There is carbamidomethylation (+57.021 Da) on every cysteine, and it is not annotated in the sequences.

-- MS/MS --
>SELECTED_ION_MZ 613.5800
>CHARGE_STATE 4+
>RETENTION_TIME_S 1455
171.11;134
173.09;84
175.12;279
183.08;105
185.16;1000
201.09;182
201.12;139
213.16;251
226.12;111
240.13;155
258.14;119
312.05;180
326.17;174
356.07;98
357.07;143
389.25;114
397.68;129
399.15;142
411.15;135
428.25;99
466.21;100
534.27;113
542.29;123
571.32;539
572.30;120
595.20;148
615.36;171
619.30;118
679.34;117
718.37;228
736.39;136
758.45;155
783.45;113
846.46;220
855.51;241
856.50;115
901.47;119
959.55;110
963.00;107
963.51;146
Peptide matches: {"LVEALCAEHQIN(+0.98)LIKVDDNKK": "40%", "LVEALCAEHQ(+0.98)INLIKVDDNKK": "30%", "LVEALCAEHQINLIKVDDNKK at M+1": "20%"}
Organism: Homo sapiens | Precursor neutral mass: 2450.291 Da
Annotated peaks, assuming the first:
y3	389.25
y5	619.30
y6	718.37
y7	846.46
y8	959.55
y13++	783.45
b2	213.16
a2	185.16

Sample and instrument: The origin of the sample is Homo sapiens. The sample: material: lung tissue; clinical group: lung squamous cell carcinoma tumor; method: label-free LC-MS/MS, Q Exactive, basic reversed-phase fractionation; fraction: bRPLC fraction 05. Protease: trypsin. Fragmentation type: HCD.